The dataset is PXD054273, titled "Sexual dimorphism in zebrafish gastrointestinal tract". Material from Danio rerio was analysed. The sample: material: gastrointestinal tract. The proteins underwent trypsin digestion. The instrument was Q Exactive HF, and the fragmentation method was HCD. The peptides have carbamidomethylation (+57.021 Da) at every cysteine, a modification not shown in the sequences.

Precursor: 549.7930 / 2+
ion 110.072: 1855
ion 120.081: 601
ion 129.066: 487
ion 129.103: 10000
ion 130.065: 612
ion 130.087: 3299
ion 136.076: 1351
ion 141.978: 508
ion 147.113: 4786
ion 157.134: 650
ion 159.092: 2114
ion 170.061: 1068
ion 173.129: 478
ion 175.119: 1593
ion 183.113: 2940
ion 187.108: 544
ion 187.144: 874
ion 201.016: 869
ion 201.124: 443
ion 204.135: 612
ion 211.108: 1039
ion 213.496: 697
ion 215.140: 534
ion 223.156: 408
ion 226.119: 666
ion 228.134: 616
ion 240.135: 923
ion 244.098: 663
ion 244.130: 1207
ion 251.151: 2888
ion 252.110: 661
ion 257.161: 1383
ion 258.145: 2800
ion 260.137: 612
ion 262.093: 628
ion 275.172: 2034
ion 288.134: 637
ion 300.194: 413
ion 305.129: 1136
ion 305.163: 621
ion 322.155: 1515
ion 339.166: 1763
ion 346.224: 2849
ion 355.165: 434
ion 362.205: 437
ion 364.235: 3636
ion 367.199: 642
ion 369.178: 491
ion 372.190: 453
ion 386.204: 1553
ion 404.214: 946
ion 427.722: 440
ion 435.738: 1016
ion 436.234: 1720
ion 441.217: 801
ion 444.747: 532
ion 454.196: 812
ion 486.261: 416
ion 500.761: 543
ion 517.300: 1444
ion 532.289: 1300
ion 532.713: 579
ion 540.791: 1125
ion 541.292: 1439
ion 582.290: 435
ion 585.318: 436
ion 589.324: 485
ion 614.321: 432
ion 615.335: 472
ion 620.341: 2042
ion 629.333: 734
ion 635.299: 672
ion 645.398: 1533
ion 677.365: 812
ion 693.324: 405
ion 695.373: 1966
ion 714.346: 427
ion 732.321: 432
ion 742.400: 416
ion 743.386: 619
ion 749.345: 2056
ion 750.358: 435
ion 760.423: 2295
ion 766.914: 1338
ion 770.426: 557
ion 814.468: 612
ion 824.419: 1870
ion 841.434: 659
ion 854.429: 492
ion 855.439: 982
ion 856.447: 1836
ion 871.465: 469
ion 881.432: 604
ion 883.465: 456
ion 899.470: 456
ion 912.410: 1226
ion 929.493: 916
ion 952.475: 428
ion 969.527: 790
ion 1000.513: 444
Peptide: [-17.0265]-QVQDKIEQK
Assignment confidence: secure, 99%
Competing matches: none close
Mods: cyclisation to pyroglutamate on the N-terminus | Chemical formula: C47H79N13O17 | Theoretical neutral mass: 1097.5717 Da | Explained intensity: 46% | Bonds covered: 7 of 8 | Protein: Transgelin (tagln, A0A8M9QHD6) | Residues: 20-28 | Observed mass: 1097.571 Da | Order taken from the database: Q1-V2
Peak labels: y1-H2O (129.10), y1 (147.11), y1-NH3 (130.09), a2 (183.11), y2-NH3 (258.15), y6 (760.42), y2 (275.17), b6 (695.37), b7 (824.42), b3 (339.17), y7-NH3++ (436.23), y3-H2O (386.20), y5 (645.40), y4 (517.30), p-H2O++ isotope (541.29), y2-H2O (257.16), p-H2O++ (540.79), b2 (211.11), y7-H2O++ (435.74), y3 (404.21), b4 (454.20), b6-H2O (677.37), y8-H2O (969.53), y6-NH3 (743.39), y7++ (444.75), y7-NH3 (871.47), int(QDK) (372.19), b5 (582.29), b8 (952.48), int(DKIE) (486.26)